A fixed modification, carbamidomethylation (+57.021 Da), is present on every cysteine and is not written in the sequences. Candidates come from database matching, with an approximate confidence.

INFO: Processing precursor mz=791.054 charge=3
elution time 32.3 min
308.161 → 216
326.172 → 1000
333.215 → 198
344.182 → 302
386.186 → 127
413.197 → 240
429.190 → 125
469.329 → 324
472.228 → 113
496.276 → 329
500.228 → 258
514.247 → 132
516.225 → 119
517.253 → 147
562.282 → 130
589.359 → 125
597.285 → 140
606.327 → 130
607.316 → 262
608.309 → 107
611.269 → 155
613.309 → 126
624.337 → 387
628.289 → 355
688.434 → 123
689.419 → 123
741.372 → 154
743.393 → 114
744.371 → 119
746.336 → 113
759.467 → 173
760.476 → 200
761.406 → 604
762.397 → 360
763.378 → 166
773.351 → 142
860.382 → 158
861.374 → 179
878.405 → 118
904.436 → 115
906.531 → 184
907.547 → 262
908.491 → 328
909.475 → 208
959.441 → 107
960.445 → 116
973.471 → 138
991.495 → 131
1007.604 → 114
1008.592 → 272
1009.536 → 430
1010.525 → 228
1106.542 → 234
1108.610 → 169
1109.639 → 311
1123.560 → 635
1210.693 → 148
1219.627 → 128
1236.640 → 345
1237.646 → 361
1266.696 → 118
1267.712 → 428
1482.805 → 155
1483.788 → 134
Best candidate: unassigned

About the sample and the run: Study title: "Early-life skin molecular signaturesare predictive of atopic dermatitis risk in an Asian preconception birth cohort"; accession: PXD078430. The sample was obtained from Homo sapiens. Recorded for this sample: material: skin tape strip (antecubital fossa); time: month 3. The protease used was trypsin. Acquired on Orbitrap Eclipse with HCD.